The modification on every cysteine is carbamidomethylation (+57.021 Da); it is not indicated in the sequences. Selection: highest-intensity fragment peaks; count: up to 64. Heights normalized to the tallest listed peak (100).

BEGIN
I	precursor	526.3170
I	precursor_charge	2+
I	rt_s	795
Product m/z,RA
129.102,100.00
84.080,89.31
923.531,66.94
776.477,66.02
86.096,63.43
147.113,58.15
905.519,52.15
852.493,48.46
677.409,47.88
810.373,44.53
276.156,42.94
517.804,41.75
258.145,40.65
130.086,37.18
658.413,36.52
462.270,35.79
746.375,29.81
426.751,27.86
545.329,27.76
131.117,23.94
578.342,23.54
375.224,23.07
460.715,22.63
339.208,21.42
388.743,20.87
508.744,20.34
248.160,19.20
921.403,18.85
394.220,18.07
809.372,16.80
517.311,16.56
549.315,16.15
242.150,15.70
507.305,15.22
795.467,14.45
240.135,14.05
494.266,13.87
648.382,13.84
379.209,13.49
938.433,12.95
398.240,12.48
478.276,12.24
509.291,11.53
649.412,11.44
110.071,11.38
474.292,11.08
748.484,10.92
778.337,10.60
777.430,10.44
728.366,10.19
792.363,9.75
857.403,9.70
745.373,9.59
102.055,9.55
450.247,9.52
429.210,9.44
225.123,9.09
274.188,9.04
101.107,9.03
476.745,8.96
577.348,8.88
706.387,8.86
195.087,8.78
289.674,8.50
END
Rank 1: KAGHLAVVEK
Reliability: 0.99
Chemical formula: C47H82N14O13
Share of listed intensity explained: 74%
Bond coverage: 9 of 9
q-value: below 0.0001
Protein: Clathrin heavy chain (TGME49_290950, S8G8J0)
Position in protein: 1479-1488
Taxon: Toxoplasma gondii
Observed mass: 1050.619 Da
Assigned peaks: 84.080 immonium K-NH3 | 86.096 immonium L/I | 101.107 a1 | 102.055 immonium E | 110.071 immonium H | 129.102 y1-H2O | 130.086 y1-NH3 | 147.113 y1 | 195.087 internal GH | 240.135 b3-NH3 | 258.145 y2-H2O | 276.156 y2 | 289.674 b6²⁺ | 339.208 b7²⁺ | 375.224 y3 | 379.209 internal AGHL | 388.743 b8²⁺ | 394.220 b4 | 398.240 y7²⁺ | 426.751 y8²⁺ | 462.270 y9²⁺ | 474.292 y4 | 507.305 b5 | 517.311 precursor-H2O²⁺ | 517.804 precursor-NH3²⁺ | 545.329 y5 | 578.342 b6 | 649.412 a7 | 658.413 y6 | 677.409 b7 | 748.484 a8 | 776.477 b8 | 795.467 y7 | 852.493 y8 | 905.519 b9 | 923.531 y9

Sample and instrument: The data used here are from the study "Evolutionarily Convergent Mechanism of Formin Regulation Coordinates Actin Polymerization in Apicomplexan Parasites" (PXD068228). The sample derives from Toxoplasma gondii ME49. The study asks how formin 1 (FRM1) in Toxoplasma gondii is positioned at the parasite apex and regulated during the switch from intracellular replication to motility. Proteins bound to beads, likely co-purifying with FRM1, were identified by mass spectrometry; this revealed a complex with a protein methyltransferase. Experimental condition: strain: ME49; extract: in-gel tryptic digest. The digesting enzyme was trypsin. Acquired on Orbitrap Eclipse.